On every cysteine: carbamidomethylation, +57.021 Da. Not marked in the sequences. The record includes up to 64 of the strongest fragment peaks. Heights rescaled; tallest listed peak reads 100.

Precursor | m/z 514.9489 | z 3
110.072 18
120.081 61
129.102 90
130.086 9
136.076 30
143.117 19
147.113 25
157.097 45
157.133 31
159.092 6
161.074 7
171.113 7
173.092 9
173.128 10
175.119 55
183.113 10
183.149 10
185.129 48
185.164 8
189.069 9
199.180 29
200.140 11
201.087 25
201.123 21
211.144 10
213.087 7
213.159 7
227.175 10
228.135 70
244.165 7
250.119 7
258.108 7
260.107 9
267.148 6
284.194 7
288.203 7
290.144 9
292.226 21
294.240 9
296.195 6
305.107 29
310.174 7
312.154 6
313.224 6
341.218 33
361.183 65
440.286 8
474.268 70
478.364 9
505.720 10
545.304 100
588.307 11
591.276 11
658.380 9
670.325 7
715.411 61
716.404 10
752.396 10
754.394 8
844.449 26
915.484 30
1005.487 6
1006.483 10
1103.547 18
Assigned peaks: y5 at 545.304 | a2 at 129.102 | b3 at 228.135 | y4 at 474.268 | y3 at 361.183 | y7 at 715.411 | y1 at 175.119 | int. AL at 185.129 | b2 at 157.097 | b4 at 341.218 | int. AL-CO at 157.133 | y9 at 915.484 | y8 at 844.449 | int. AE at 201.087 | int. VA-CO at 143.117 | y11 at 1103.547 | a3 at 200.140 | int. AE-CO at 173.092 | int. GMA at 260.107 | y6 at 658.380 | int. GM at 189.069 | y2 at 290.144 | b5 at 440.286 | int. LV-CO at 185.164 | int. AEG at 258.108 | int. VA at 171.113 | int. VAL at 284.194 | int. LV at 213.159 | int. GM-CO at 161.074 | a4 at 313.224
Peptide call: GVALVGMAEGLALADR
Estimated confidence: 99%
PTMs: none
Elemental formula: C66H115N19O21S
Calculated mass: 1541.8236 Da
Error: +0.8 ppm
Share of listed intensity explained: 66%
Bonds covered: 13 of 15
Species: Psylliodes chrysocephalus
Precursor neutral mass: 1541.825 Da

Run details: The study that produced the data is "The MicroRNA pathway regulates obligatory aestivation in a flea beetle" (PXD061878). Source organism: Psylliodes chrysocephalus. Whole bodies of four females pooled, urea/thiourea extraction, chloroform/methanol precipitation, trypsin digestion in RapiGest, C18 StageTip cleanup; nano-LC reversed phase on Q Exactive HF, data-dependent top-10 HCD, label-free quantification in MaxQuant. Recorded for this sample: material: whole body, adult females (pool of 4). Digestion protease: trypsin. Method used for fragmentation: HCD.